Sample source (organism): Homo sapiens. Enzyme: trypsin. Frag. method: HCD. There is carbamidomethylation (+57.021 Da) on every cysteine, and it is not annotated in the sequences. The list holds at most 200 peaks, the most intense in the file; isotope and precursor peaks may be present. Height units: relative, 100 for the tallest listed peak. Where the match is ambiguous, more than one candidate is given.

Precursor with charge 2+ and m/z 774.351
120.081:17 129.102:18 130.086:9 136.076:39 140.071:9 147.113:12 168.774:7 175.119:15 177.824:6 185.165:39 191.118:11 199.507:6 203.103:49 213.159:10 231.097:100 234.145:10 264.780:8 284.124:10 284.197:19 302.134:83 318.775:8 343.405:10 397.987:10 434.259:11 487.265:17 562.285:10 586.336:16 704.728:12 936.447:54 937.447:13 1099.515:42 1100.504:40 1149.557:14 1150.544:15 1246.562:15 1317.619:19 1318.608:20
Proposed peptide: TEAFYDSNWSLSK (prob. 99%)
Monoisotopic mass: 1546.6940 Da
Species: Homo sapiens
Measured neutral mass: 1546.687 Da
Matched peaks: 231.097 b2, 302.134 b3, 936.447 y8, 203.103 a2, 1099.515 y9, 136.076 imm. Y, 1317.619 y11, 129.102 y1-H2O, 120.081 imm. F, 1246.562 y10, 937.447 y8 isotope, 147.113 y1, 434.259 y4, 234.145 y2, 284.124 b3-H2O, 130.086 y1-NH3